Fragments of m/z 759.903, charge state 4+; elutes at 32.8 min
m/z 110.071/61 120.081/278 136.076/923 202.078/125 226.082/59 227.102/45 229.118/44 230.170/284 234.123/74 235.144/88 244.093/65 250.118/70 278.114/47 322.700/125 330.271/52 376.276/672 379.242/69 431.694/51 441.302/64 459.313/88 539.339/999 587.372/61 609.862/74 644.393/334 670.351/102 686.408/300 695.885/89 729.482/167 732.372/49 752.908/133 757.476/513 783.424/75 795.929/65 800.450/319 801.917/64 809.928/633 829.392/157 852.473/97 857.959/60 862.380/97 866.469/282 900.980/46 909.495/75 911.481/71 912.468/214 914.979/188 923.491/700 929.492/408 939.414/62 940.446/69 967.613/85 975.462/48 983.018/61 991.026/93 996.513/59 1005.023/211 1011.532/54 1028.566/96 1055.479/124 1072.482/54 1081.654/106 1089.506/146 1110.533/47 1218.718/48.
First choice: K[TMT6plex]TQGLPLNHGDNNLNYVENFYK[TMT6plex]
Assignment confidence: 0.80
Could also be: [TMT6plex]-KTQGLPLNHGDNNLNYVENFYK[TMT6plex] - 0.20
Measured neutral mass: 3035.583 Da
Annotated peaks for the leading candidate:
m/z 110.071/61(Imm-H) 120.081/278(Imm-F) 136.076/923(Imm-Y) 202.078/125(?) 226.082/59(EN-H2O internal) 227.102/45(?) 229.118/44(VE internal) 230.170/284(cleaved tag) 234.123/74(?) 235.144/88(?) 244.093/65(EN internal) 250.118/70(NY-CO internal) 278.114/47(NY internal) 322.700/125(b4^2+) 330.271/52(a1) 376.276/672(y1) 379.242/69(b5^2+) 431.694/51(?) 441.302/64(b2-H2O) 459.313/88(b2) 539.339/999(y2) 587.372/61(b3) 609.862/74(b9^2+) 644.393/334(b4) 670.351/102(b16^3+) 686.408/300(y3) 695.885/89(b11^2+) 729.482/167(a5) 732.372/49(?) 752.908/133(b12^2+) 757.476/513(b5) 783.424/75(y4-NH3) 795.929/65(?) 800.450/319(y4) 801.917/64(?) 809.928/633(b13^2+) 829.392/157(?) 852.473/97(?) 857.959/60(b14-NH3^2+) 862.380/97(?) 866.469/282(b14^2+) 900.980/46(?) 909.495/75(?) 911.481/71(y5-H2O) 912.468/214(y5-NH3) 914.979/188(b15-NH3^2+) 923.491/700(b15^2+) 929.492/408(y5) 939.414/62(?) 940.446/69(?) 967.613/85(b7) 975.462/48(?) 983.018/61(?) 991.026/93(?) 996.513/59(b16-NH3^2+) 1005.023/211(b16^2+) 1011.532/54(y6-NH3) 1028.566/96(y6) 1055.479/124(?) 1072.482/54(?) 1081.654/106(b8) 1089.506/146(?) 1110.533/47(?) 1218.718/48(b9).

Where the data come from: The sample under study is from Chryseobacterium sp. P567. Conditions of this sample: strain: WX1; material: cells; time: 24 h; medium: doxycycline degradation medium. Cleavage enzyme: trypsin. The peptide ions were fragmented by HCD; the mass spectrometer was Orbitrap Exploris 480.